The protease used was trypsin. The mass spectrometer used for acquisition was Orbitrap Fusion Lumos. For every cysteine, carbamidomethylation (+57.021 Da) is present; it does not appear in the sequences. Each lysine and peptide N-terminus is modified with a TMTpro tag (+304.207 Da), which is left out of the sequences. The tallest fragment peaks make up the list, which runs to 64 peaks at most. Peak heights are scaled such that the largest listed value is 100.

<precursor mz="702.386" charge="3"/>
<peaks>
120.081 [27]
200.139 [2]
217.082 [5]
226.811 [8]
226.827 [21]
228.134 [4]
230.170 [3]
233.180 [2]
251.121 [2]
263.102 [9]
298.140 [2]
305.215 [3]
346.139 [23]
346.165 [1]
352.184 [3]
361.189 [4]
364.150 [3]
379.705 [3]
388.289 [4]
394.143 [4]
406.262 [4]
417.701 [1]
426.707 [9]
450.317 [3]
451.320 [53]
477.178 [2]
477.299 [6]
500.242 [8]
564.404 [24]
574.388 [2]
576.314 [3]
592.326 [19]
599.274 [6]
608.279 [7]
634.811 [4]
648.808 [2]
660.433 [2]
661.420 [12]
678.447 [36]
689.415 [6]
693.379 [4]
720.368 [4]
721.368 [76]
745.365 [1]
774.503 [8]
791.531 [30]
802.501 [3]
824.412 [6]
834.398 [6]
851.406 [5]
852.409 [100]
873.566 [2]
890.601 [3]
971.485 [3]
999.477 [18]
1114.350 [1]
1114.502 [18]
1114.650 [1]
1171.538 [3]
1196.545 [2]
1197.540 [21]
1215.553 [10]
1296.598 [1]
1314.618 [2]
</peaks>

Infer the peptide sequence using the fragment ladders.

The precursor ion at m/z 702.386 carries charge 3+, so its neutral mass is 2104.136 Da.

Beginning at water plus a proton (19.018), read the y ions from the C-terminus:
y1 451.320: +432.302 = K(+304.21)
y2 564.404: +113.084 = L/I
y3 678.447: +114.043 = N
y4 791.531: +113.084 = L/I
y5 890.601: +99.070 = V
How far from the last y ion to MH+? 1214.54 = a gap, left open

We read the b series from the N-terminus, starting from a proton (1.007):
b1 406.262: +405.255 = T with the terminal +304.21
b2 477.299: +71.037 = A
b3 592.326: +115.027 = D
b4 721.368: +129.042 = E
b5 852.409: +131.041 = M
b6 999.477: +147.068 = F
b7 1114.502: +115.025 = D
b8 1215.553: +101.051 = T
b9 1314.618: +99.065 = V

The peptide assignment is TADEMFDTVLNLK, for which the calculated mass is 2104.137 Da. The steps do not tell L from I, so the letters chosen there are not shown by the ladders.

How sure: 99%
Interpreted peaks: imm. F at 120.08, internal-LN-CO at 200.14, internal-DT at 217.08, internal-LN at 228.13, internal-FD at 263.10, cleaved tag at 305.22, internal-FDT-H2O at 346.14, internal-FDT at 364.15, internal-MFD at 394.14, b(1) at 406.26, y(1) at 451.32, b(2) at 477.30, y(2) at 564.40, b(3) at 592.33, y(3)-H2O at 660.43, y(3)-NH3 at 661.42, y(3) at 678.45, b(4) at 721.37, y(4)-NH3 at 774.50, y(4) at 791.53, a(5) at 824.41, b(5)-H2O at 834.40, b(5) at 852.41, y(5)-NH3 at 873.57, y(5) at 890.60, a(6) at 971.49, b(6) at 999.48, b(7) at 1114.50, b(8)-H2O at 1197.54, b(8) at 1215.55, b(9)-H2O at 1296.60, b(9) at 1314.62